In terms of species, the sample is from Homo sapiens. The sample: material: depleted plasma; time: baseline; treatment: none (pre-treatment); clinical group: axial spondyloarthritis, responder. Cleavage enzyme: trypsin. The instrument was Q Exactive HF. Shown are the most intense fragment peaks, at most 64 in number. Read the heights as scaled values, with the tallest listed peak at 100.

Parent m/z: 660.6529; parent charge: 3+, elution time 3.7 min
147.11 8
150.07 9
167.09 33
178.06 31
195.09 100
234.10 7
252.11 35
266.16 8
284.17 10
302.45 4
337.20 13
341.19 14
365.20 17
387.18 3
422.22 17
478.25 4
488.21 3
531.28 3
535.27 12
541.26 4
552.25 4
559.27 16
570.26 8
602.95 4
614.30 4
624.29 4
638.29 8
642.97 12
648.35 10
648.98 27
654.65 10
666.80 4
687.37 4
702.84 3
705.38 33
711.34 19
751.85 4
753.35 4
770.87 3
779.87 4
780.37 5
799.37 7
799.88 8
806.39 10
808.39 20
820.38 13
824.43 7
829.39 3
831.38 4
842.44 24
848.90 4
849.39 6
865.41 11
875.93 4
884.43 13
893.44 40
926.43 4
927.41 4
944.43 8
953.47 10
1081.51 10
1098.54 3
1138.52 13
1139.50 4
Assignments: 147.11 = y1+ +K, 284.17 = y2+ +H, 341.19 = y3+ +G, 478.25 = y4+ +H, 535.27 = y5+ +G, 648.35 = y6+ +L, 705.38 = y7+ +G, 842.44 = y8+ +H, 614.30 = y11++ +EQQ, 711.34 = y13++ +GH, 779.87 = y14++ +H, 808.39 = y15++ +G, 893.44 = y17++ +GL, 195.09 = b2+ +GH, 252.11 = b3+ +G, 365.20 = b4+ +L, 422.22 = b5+ +G, 559.27 = b6+ +H, 753.35 = b8+ +GH, 1138.52 = b11+ +EQQ, 638.29 = b12++ +H, 666.80 = b13++ +G, 751.85 = b15++ +LG, 820.38 = b16++ +H, 848.90 = b17++ +G, 266.16 = y2-H2O+, 953.47 = y9-NH3+, 702.84 = y13-NH3++, 770.87 = y14-H2O++, 799.37 = y15-H2O++, 799.88 = y15-NH3++, 884.43 = y17-H2O++, 234.10 = b3-H2O+, 541.26 = b6-H2O+, 167.09 = a2+, 337.20 = a4+, 531.28 = a6+, 654.65 = parent-H2O+++, 780.37 = y14++ iso1
Match: GHGLGHGHEQQHGLGHGHK
Confidence: confident
Chemical formula: C83H122N34O24
Matched intensity: 75%
Protein: Kininogen-1 (KNG1, P01042)
Residues: 458-476
Species: Homo sapiens
Precursor neutral mass: 1978.937 Da